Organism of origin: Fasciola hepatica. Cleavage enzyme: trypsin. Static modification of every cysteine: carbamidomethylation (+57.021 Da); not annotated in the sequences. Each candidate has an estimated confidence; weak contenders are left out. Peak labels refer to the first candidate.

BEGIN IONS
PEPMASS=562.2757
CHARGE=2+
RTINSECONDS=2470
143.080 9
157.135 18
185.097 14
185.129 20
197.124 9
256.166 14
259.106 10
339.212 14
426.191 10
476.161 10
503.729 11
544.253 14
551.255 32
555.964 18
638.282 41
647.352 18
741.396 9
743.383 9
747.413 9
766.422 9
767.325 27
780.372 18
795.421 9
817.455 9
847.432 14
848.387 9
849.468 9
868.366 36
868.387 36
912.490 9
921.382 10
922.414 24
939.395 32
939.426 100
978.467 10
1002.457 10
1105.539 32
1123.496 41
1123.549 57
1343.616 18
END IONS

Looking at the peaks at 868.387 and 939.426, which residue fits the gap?
A residue mass of 71.037, that of alanine (A), matches the observed gap of 71.039.

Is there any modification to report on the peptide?
No reportable modification.

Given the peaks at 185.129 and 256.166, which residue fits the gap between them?
Difference 71.037, in line with alanine (A) (residue mass 71.037).

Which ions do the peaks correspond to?
y4 551.255; y5 638.282; y6 767.325; y7 868.387; y8 939.426; b2 185.129; b3 256.166; a2 157.135

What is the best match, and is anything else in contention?
ALATESNFDR [very likely, 90%]